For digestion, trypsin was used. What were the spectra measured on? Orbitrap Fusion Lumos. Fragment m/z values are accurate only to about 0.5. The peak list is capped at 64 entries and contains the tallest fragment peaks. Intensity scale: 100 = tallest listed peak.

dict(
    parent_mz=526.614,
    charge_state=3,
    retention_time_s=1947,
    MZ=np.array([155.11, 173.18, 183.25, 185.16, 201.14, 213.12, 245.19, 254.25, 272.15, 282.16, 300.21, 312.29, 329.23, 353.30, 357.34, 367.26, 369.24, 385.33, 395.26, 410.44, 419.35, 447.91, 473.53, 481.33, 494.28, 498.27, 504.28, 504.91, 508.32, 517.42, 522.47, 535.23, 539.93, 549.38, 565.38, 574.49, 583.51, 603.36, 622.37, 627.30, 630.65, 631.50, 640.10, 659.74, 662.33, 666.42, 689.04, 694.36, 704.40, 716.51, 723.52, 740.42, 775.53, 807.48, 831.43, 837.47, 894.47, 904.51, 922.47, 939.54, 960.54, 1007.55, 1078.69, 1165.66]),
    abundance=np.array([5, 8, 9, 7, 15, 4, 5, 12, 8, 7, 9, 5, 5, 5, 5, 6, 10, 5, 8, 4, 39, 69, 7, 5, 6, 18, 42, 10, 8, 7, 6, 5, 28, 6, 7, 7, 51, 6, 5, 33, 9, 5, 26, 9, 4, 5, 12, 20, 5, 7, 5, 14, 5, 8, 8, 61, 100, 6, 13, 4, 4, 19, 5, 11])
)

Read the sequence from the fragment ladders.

The precursor m/z of 526.614 at charge 3+ translates to a neutral mass of 1576.820 Da.

y ions read from the C-terminal end; the starting point is water plus a proton (19.018):
y2 312.29: +293.27 = a gap that could be H + R
y3 369.24: +56.95 = G
y4 498.27: +129.03 = E
y5 627.30: +129.03 = E
y6 740.42: +113.12 = L/I
y7 837.47: +97.05 = P
y8 894.47: +57.00 = G
y9 1007.55: +113.08 = L/I
y10 1078.69: +71.14 = A
y11 1165.66: +86.97 = S
Remaining mass between the last y ion and MH+: 412.17 = a stretch of undetermined residues

The b ions, taken from the N-terminus, build up from a proton (1.007):
b2 201.14: +200.13 = a gap that could be A + E, or L/I + S, or T + V
b3 300.21: +99.07 = V

b 300.21 plus y 1165.66 differs from the neutral mass plus two protons by 112.96 = L/I

These steps get as far as [200.13 Da]VLSALGPLEEG[293.27 Da], leaving the gaps open. Mass does not tell L from I, so L stands for either.

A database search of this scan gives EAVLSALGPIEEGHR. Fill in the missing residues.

Gap 200.13 -> EA (200.080)
Gap 293.27 -> HR (293.160)
Whole peptide: calculated 1576.821 Da, measured 1576.820.

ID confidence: 99%
Peak labels: a2 = 173.18 | y3(2+) = 185.16 | b2 = 201.14 | a3 = 272.15 | b3-H2O = 282.16 | b3 = 300.21 | y2 = 312.29 | y3 = 369.24 | a4 = 385.33 | b4-H2O = 395.26 | y7(2+) = 419.35 | y8(2+) = 447.91 | y4-NH3 = 481.33 | y4 = 498.27 | y9(2+) = 504.28 | y10(2+) = 539.93 | y11(2+) = 583.51 | y5 = 627.30 | y12(2+) = 640.10 | b7-H2O = 666.42 | y6 = 740.42 | y7 = 837.47 | y8 = 894.47 | y9 = 1007.55 | y10 = 1078.69 | y11 = 1165.66